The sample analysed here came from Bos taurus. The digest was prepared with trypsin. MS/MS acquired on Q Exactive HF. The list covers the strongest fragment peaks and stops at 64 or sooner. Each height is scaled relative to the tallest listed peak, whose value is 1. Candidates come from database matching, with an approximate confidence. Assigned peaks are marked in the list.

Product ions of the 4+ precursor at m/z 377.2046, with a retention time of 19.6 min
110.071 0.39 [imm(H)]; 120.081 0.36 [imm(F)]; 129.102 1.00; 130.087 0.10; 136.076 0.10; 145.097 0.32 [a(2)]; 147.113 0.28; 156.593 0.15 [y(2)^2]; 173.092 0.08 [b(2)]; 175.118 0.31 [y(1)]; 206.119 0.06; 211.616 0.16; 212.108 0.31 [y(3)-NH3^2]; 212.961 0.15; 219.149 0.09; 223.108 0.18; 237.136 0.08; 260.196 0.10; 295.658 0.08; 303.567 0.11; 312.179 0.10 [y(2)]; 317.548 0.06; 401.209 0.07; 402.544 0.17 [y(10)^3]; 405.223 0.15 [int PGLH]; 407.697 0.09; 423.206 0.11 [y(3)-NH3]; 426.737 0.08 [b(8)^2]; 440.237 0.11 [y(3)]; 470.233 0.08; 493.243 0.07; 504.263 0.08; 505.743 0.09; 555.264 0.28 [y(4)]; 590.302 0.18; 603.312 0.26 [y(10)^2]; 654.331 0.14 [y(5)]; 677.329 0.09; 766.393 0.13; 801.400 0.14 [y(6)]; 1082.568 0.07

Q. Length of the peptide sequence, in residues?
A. Residues: 13.

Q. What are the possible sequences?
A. TAKPGLHFVDQHR
Confidence: 99%
Close rivals: none in contention